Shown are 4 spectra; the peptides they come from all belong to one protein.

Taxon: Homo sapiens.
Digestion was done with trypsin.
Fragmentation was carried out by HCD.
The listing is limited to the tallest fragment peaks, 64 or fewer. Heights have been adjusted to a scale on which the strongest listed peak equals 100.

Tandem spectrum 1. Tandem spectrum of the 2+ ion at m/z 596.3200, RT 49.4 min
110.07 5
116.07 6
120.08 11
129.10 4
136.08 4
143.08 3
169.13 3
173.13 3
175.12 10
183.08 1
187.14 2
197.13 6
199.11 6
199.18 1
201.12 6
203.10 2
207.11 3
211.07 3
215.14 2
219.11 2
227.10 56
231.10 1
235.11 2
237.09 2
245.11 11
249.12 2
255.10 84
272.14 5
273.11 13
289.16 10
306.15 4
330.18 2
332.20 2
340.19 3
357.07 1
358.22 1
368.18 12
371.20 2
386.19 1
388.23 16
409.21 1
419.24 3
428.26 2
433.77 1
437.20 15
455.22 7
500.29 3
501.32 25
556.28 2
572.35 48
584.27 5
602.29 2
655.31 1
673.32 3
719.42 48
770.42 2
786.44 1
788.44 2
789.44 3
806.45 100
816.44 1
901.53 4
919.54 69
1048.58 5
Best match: [Acetyl]-TELSFALVNR (0.90)
Fragment assignments:
110.07 5 ?
116.07 6 a1
120.08 11 Imm-F
129.10 4 ?
136.08 4 ?
143.08 3 ?
169.13 3 ?
173.13 3 int. LS-CO
175.12 10 y1
183.08 1 ?
187.14 2 ?
197.13 6 ?
199.11 6 ?
199.18 1 ?
201.12 6 int. LS
203.10 2 ?
207.11 3 int. SF-CO
211.07 3 ?
215.14 2 ?
219.11 2 int. FA
227.10 56 ?
231.10 1 ?
235.11 2 int. SF
237.09 2 ?
245.11 11 a2
249.12 2 ?
255.10 84 b2-H2O
272.14 5 y2-NH3
273.11 13 b2
289.16 10 y2
306.15 4 int. SFA
330.18 2 ?
332.20 2 int. FAL
340.19 3 ?
357.07 1 ?
358.22 1 ?
368.18 12 b3-H2O
371.20 2 y3-NH3
386.19 1 b3
388.23 16 y3
409.21 1 ?
419.24 3 ?
428.26 2 ?
433.77 1 ?
437.20 15 ?
455.22 7 b4-H2O
500.29 3 ?
501.32 25 y4
556.28 2 ?
572.35 48 y5
584.27 5 ?
602.29 2 b5-H2O
655.31 1 ?
673.32 3 b6-H2O
719.42 48 y6
770.42 2 ?
786.44 1 ?
788.44 2 y7-H2O
789.44 3 ?
806.45 100 y7
816.44 1 ?
901.53 4 y8-H2O
919.54 69 y8
1048.58 5 y9

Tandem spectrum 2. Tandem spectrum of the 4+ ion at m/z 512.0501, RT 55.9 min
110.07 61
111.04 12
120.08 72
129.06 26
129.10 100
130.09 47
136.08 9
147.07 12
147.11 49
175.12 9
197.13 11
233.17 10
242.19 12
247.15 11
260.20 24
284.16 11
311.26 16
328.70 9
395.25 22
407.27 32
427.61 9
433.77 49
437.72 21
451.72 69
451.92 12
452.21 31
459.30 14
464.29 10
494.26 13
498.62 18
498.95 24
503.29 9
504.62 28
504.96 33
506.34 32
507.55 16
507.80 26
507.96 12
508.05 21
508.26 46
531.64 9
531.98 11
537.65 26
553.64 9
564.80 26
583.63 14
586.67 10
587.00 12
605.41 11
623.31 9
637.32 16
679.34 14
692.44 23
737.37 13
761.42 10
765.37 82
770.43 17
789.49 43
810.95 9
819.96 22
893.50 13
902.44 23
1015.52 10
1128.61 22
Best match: [Acetyl]-SFRFGQHLIKPSVVFLK (0.99)
Fragment assignments:
110.07 61 Imm-H
111.04 12 ?
120.08 72 Imm-F
129.06 26 ?
129.10 100 y1-H2O
130.09 47 y1-NH3
136.08 9 ?
147.07 12 ?
147.11 49 y1
175.12 9 ?
197.13 11 ?
233.17 10 ?
242.19 12 y2-H2O
247.15 11 int. VF
260.20 24 y2
284.16 11 int. PSV
311.26 16 ?
328.70 9 ?
395.25 22 y7++
407.27 32 y3
427.61 9 y11+++
433.77 49 ?
437.72 21 ?
451.72 69 b7++
451.92 12 b11+++
452.21 31 ?
459.30 14 y8++
464.29 10 ?
494.26 13 ?
498.62 18 ?
498.95 24 ?
503.29 9 ?
504.62 28 ?
504.96 33 ?
506.34 32 y4
507.55 16 prec-H2O++++
507.80 26 prec-NH3++++
507.96 12 ?
508.05 21 prec-NH3++++ M+1
508.26 46 b8++
531.64 9 ?
531.98 11 ?
537.65 26 ?
553.64 9 ?
564.80 26 b9++
583.63 14 ?
586.67 10 ?
587.00 12 ?
605.41 11 y5
623.31 9 ?
637.32 16 b5
679.34 14 ?
692.44 23 y6
737.37 13 ?
761.42 10 b13-H2O++
765.37 82 b6
770.43 17 b13++
789.49 43 y7
810.95 9 b14-H2O++
819.96 22 b14++
893.50 13 b15++
902.44 23 b7
1015.52 10 b8
1128.61 22 b9

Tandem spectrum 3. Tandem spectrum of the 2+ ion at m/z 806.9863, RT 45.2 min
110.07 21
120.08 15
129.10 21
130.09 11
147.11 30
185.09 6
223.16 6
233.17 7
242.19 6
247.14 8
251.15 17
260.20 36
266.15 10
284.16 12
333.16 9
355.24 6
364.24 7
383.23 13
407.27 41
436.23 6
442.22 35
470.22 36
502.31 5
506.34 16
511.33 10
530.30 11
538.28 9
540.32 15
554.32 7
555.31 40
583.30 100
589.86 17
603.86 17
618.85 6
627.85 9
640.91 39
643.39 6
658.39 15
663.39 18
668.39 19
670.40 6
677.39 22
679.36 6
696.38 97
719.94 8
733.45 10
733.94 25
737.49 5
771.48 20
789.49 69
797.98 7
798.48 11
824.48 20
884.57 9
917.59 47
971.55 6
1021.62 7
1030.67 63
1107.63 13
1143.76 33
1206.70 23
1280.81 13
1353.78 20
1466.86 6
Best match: FGQHLIKPSVVFLK (0.99)
Fragment assignments:
110.07 21 Imm-H
120.08 15 Imm-F
129.10 21 y1-H2O
130.09 11 y1-NH3
147.11 30 y1
185.09 6 int. PS
223.16 6 int. HL-CO
233.17 7 ?
242.19 6 y2-H2O
247.14 8 int. VF
251.15 17 int. HL
260.20 36 y2
266.15 10 int. PSV-H2O
284.16 12 int. PSV
333.16 9 b3
355.24 6 ?
364.24 7 int. HLI
383.23 13 int. PSVV
407.27 41 y3
436.23 6 int. GQHL
442.22 35 a4
470.22 36 b4
502.31 5 ?
506.34 16 y4
511.33 10 ?
530.30 11 int. PSVVF
538.28 9 ?
540.32 15 ?
554.32 7 b10++
555.31 40 a5
583.30 100 b5
589.86 17 ?
603.86 17 b11++
618.85 6 ?
627.85 9 ?
640.91 39 y11++
643.39 6 int. PSVVFL
658.39 15 ?
663.39 18 ?
668.39 19 b12-H2O++
670.40 6 ?
677.39 22 b12++
679.36 6 b6-NH3
696.38 97 b6
719.94 8 ?
733.45 10 y13++
733.94 25 ?
737.49 5 ?
771.48 20 y7-H2O
789.49 69 y7
797.98 7 prec-H2O++
798.48 11 prec-H2O++ M+1
824.48 20 b7
884.57 9 ?
917.59 47 y8
971.55 6 ?
1021.62 7 ?
1030.67 63 y9
1107.63 13 b10
1143.76 33 y10
1206.70 23 b11
1280.81 13 y11
1353.78 20 b12
1466.86 6 b13

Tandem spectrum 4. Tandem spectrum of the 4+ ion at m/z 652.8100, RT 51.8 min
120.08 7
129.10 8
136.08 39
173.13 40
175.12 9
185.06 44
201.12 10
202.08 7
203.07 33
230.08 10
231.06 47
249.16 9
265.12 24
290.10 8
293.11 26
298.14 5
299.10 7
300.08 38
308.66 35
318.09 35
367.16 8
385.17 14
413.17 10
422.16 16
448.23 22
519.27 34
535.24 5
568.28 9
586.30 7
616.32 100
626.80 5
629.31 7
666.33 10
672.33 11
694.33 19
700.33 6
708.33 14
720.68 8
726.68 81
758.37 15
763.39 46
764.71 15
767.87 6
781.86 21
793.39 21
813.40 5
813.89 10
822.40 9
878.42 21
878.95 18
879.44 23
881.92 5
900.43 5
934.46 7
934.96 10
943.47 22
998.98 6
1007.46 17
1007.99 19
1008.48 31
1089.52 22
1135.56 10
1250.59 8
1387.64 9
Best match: N[Deamidated]DSIYEELQKHDKEDFPASWR (0.95)
Fragment assignments:
120.08 7 Imm-F
129.10 8 ?
136.08 39 Imm-Y
173.13 40 int. SI-CO
175.12 9 y1
185.06 44 ?
201.12 10 int. SI
202.08 7 ?
203.07 33 a2
230.08 10 ?
231.06 47 b2
249.16 9 ?
265.12 24 int. YE-CO
290.10 8 a3
293.11 26 int. YE
298.14 5 ?
299.10 7 ?
300.08 38 b3-H2O
308.66 35 y5++
318.09 35 b3
367.16 8 ?
385.17 14 ?
413.17 10 b4-H2O
422.16 16 int. YEE
448.23 22 y3
519.27 34 y4
535.24 5 int. IYEE
568.28 9 y9++
586.30 7 y14+++
616.32 100 y5
626.80 5 ?
629.31 7 y15+++
666.33 10 ?
672.33 11 y16+++
694.33 19 y11++
700.33 6 ?
708.33 14 ?
720.68 8 ?
726.68 81 y17+++
758.37 15 y12++
763.39 46 y6
764.71 15 ?
767.87 6 ?
781.86 21 ?
793.39 21 y19+++
813.40 5 y13-H2O++
813.89 10 y13-NH3++
822.40 9 y13++
878.42 21 y7
878.95 18 y14++
879.44 23 ?
881.92 5 ?
900.43 5 ?
934.46 7 y15-H2O++
934.96 10 y15-NH3++
943.47 22 y15++
998.98 6 y16-H2O++
1007.46 17 y8
1007.99 19 y16++
1008.48 31 ?
1089.52 22 y17++
1135.56 10 y9
1250.59 8 y10
1387.64 9 y11

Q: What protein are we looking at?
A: Bis(5'-adenosyl)-triphosphatase (FHIT, P49789).

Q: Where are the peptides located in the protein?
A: SFRFGQHLIKPSVVFLK (2-18), FGQHLIKPSVVFLK (5-18), TELSFALVNR (19-28), NDSIYEELQKHDKEDFPASWR (110-130).

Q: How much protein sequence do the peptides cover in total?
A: In residues: 48 of 147, or 33%.